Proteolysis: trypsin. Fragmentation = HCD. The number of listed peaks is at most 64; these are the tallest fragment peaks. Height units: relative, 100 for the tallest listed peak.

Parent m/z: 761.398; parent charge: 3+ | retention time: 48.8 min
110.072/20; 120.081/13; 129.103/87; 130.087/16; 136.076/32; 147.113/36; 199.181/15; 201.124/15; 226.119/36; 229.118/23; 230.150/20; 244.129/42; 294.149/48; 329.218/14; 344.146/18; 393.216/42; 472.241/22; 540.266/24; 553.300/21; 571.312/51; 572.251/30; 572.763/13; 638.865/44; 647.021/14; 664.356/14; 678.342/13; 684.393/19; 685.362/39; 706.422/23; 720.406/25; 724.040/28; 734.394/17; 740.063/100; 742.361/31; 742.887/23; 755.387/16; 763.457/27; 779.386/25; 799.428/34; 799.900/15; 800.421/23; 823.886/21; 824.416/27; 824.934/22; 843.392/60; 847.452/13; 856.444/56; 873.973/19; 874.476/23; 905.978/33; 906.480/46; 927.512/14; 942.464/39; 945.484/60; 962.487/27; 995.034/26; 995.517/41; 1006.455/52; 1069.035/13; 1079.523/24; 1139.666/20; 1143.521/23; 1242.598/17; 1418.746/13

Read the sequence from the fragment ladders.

Charge 3+ and m/z 761.398 put the neutral mass of the precursor at 2281.172 Da.

y ladder, starting at 19.018 for water plus a proton, read from the C-terminus:
y1 147.113: +128.095 = K
y2 294.149: +147.036 = M(+15.99)
y3 393.216: +99.067 = V
y? 843.392: +450.176 = an unassigned stretch
y? 1006.455: +163.063 = Y
y? 1143.521: +137.066 = H
y? 1242.598: +99.077 = V
Last y ion to MH+: 1039.58 = an unassigned stretch

b ions read from the N-terminal end; the starting point is a proton (1.007):
b2 229.118: +228.111 = a mass that would fit D + L/I, or E + V, or M + P
b3 344.146: +115.028 = D
b4 472.241: +128.095 = K
b5 571.312: +99.071 = V
b6 684.393: +113.081 = L/I
b7 799.428: +115.035 = D
b8 927.512: +128.084 = K
b10 1139.666: +212.154 = a mass that would fit L/I + V

The complement of y 1242.598 lies 113.08 from b 927.512: L/I

Partial sequence: [228.111 Da]DKVLDKLVHY[450.176 Da]VM[+15.9949]K. Leu and Ile weigh the same, so both are written L.

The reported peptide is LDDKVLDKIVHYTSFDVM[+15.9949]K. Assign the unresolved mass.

LD weighs 228.111, for the gap of 228.111.
TSFD weighs 450.175, for the gap of 450.176.
The whole peptide comes to 2281.166 Da, against 2281.172 measured.

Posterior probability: 99%
Annotation: 110.072 [Imm-H], 120.081 [Imm-F], 129.103 [y1-H2O], 130.087 [y1-NH3], 136.076 [Imm-Y], 147.113 [y1], 201.124 [a2], 229.118 [b2], 230.150 [y2-CH4SO], 244.129 [int. DK], 294.149 [y2], 329.218 [y3-CH4SO], 344.146 [b3], 393.216 [y3], 472.241 [b4], 540.266 [y9-CH4SO++], 553.300 [b5-H2O], 571.312 [b5], 572.251 [y9++], 638.865 [b11++], 647.021 [y16+++], 678.342 [y11++], 684.393 [b6], 685.362 [y17+++], 720.406 [b12++], 740.063 [precursor-CH4SO+++], 755.387 [precursor-H2O+++], 799.428 [b7], 799.900 [y13++], 843.392 [y7], 856.444 [y14++], 873.973 [y15-CH4SO++], 874.476 [y15-CH4SO++ isotope], 905.978 [y15++], 906.480 [y15++ isotope], 927.512 [b8], 942.464 [y8-CH4SO], 945.484 [b16++], 995.034 [b17++], 1006.455 [y8], 1079.523 [y9-CH4SO], 1139.666 [b10], 1143.521 [y9], 1242.598 [y10]